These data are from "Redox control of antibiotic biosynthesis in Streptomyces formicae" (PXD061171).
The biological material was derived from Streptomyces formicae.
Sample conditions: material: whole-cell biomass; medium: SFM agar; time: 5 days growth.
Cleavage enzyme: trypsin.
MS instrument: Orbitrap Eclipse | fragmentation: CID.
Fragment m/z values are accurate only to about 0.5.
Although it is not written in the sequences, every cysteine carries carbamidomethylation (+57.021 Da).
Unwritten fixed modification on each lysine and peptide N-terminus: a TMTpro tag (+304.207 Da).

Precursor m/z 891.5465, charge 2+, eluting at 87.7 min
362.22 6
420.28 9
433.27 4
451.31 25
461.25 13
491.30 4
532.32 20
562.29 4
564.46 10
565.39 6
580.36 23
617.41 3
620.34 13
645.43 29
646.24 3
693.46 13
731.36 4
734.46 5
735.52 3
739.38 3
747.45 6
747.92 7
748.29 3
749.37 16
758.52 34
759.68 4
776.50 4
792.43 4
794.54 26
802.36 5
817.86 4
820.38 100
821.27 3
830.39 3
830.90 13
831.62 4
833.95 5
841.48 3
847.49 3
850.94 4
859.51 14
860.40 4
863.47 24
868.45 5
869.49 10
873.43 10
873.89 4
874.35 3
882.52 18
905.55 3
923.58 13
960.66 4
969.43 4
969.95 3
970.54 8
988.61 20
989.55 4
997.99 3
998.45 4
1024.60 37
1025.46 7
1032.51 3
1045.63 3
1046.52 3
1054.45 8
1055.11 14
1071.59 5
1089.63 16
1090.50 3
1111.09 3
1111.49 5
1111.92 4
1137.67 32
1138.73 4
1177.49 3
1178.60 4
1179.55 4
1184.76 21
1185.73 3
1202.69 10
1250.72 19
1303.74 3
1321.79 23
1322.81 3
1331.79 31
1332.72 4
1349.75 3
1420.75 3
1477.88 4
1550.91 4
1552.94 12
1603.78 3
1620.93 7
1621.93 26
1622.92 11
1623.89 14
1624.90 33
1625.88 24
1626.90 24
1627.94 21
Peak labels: {"451.31": "y1", "580.36": "y2", "693.46": "y3", "794.54": "y4", "923.58": "y5", "1024.60": "y6", "1137.67": "y7", "1250.72": "y8", "1321.79": "y9", "362.22": "b1", "461.25": "b2", "532.32": "b3", "645.43": "b4", "758.52": "b5", "859.51": "b6", "988.61": "b7", "1089.63": "b8", "1202.69": "b9", "1331.79": "b10", "562.29": "y2-H2O", "776.50": "y4-H2O", "905.55": "y5-H2O", "841.48": "b6-H2O", "970.54": "b7-H2O", "1071.59": "b8-H2O", "1184.76": "b9-H2O", "617.41": "a4", "882.52": "precursor-H2O++", "646.24": "b4 isotope", "759.68": "b5 isotope", "860.40": "b6 isotope", "989.55": "b7 isotope", "1025.46": "y6 isotope", "1090.50": "b8 isotope", "1138.73": "y7 isotope", "1185.73": "b9-H2O isotope", "1322.81": "y9 isotope", "1332.72": "b10 isotope"}
Match: GVALLTETIEK (confidence 0.99)
Modified residues: only the fixed ones | Error: -0.6 ppm | Intensity explained: 48% | Bond coverage: 10 of 10 | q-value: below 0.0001 | Precursor neutral mass: 1781.078 Da | Order not fixed by the main ion series: none